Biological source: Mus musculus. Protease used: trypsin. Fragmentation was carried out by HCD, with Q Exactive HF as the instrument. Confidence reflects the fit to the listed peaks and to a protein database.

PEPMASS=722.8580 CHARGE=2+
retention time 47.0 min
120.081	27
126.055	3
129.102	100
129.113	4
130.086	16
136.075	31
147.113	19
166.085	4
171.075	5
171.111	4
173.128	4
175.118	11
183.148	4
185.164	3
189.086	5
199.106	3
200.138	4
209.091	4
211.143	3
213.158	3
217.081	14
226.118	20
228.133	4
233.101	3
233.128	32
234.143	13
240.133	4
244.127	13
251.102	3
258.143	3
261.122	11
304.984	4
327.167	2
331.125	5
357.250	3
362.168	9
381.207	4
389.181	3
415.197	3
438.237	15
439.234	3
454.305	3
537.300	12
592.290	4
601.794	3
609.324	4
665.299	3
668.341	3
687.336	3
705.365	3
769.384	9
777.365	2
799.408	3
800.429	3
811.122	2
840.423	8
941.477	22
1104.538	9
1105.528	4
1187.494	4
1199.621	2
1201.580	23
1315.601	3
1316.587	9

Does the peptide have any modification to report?
No reportable modification.

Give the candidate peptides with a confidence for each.
KDPYTATMVGFSK
ID confidence: 99%

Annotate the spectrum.
120.08 [imm. F] | 129.10 [y1-H2O] | 130.09 [y1-NH3] | 136.08 [imm. Y] | 147.11 [y1] | 226.12 [b2-H2O] | 233.13 [PY-CO internal] | 234.14 [y2] | 244.13 [b2] | 261.12 [PY internal] | 362.17 [PYT internal] | 381.21 [y3] | 389.18 [TMVG internal] | 438.24 [y4] | 537.30 [y5] | 592.29 [y11-H2O²⁺] | 668.34 [y6] | 769.38 [y7] | 777.37 [b7] | 840.42 [y8] | 941.48 [y9] | 1104.54 [y10] | 1201.58 [y11] | 1316.59 [y12]

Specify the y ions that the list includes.
y1, y2, y3, y4, y5, y6, y7, y8, y9, y10, y11 and y12.

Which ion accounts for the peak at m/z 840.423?
The peak at m/z 840.423 is assigned to y8, which represents the last 8 residues (ATMVGFSK), charge 1+.

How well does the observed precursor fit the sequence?
Compared with the calculated m/z (722.8607), the error amounts to -3.7 ppm.

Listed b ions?
b2 and b7.